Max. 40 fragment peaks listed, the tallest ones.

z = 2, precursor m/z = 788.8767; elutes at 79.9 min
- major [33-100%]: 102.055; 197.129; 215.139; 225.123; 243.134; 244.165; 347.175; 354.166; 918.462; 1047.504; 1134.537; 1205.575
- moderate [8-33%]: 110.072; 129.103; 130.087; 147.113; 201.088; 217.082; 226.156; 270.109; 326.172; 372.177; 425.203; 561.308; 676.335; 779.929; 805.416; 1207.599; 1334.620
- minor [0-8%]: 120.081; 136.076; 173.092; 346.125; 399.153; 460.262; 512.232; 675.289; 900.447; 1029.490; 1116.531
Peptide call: ELEASEELDTICPK
Posterior probability: 99%
Modifications: none | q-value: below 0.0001 | Precursor neutral mass: 1575.739 Da
What each peak is:
215.139  a2
1134.537  y10
347.175  y3
244.165  y2
243.134  b2
354.166  b3-H2O
225.123  b2-H2O
1205.575  y11
102.055  a1
918.462  y8
1047.504  y9
676.335  y6
1334.620  y12
372.177  b3
561.308  y5
201.088  internal EA
147.113  y1
129.103  y1-H2O
425.203  b4-H2O
217.082  internal SE
130.087  y1-NH3
226.156  y2-H2O
346.125  internal SEE
460.262  y4
1029.490  y9-H2O
512.232  b5-H2O
1116.531  y10-H2O
173.092  internal EA-CO
900.447  y8-H2O

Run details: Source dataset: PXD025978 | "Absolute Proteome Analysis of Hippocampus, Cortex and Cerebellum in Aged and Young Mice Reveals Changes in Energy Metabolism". Source species: Mus musculus. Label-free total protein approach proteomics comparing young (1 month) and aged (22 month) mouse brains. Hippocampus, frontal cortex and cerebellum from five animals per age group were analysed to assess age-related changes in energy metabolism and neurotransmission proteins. Sample details: strain: C57BL/10J; extract: SDS lysate, MED FASP LysC and trypsin digest. The peptides result from digestion with trypsin. These are HCD spectra acquired on Q Exactive HF.